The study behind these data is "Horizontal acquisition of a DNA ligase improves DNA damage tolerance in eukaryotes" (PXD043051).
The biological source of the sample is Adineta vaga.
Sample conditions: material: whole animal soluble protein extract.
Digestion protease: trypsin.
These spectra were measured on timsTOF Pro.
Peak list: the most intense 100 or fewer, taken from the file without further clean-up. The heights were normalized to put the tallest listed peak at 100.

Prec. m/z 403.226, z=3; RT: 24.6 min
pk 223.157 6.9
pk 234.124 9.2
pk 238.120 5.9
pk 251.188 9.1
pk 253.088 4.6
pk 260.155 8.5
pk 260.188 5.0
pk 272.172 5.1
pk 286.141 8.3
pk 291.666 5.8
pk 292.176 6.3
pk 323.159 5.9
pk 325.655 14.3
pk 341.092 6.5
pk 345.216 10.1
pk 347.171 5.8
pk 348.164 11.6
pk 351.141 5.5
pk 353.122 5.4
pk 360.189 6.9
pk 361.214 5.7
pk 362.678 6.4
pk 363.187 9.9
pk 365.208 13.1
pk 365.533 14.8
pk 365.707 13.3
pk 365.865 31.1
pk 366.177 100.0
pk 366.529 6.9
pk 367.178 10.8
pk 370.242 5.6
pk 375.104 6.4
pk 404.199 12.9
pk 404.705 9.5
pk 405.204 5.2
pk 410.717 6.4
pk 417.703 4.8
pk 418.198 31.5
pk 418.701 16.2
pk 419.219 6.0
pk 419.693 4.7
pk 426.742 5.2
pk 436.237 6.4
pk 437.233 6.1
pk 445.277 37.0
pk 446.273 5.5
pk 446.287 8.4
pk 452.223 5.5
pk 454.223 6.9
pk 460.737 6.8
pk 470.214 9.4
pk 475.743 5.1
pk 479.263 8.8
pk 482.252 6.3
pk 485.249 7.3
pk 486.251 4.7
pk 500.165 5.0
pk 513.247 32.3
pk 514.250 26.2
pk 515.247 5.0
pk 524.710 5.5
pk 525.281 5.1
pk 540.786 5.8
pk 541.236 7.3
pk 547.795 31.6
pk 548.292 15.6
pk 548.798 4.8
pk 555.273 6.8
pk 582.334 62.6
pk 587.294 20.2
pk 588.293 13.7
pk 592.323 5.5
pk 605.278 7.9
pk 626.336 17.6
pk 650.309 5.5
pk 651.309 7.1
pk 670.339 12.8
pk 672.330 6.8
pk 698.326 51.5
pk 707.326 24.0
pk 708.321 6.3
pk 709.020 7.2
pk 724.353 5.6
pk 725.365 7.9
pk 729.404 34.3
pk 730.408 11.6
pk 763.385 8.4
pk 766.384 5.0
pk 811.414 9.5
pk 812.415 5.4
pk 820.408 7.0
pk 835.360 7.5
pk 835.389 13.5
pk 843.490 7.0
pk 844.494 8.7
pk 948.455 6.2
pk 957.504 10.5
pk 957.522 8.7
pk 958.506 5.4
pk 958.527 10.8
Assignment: IHDIFHGQIK, probability 0.99
Mods: none
Theoretical neutral mass: 1206.6509 Da
Backbone bonds with an ion: 8 of 9
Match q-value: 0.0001
Observed mass: 1206.656 Da
Interpreted peaks:
- a2, 223.16
- y5++, 291.67
- b3-H2O, 348.16
- y6++, 365.21
- b3, 366.18
- b3 M+1, 367.18
- y3-H2O, 370.24
- b7++, 410.72
- y4, 445.28
- FHGQ internal, 470.21
- b4, 479.26
- HDIF internal, 513.25
- y9++, 547.80
- y9++ M+1, 548.29
- y9++ M+2, 548.80
- y5, 582.33
- b5, 626.34
- y6, 729.40
- y6 M+1, 730.41
- b6, 763.39
- b7, 820.41
- b8, 948.46
- y8, 957.52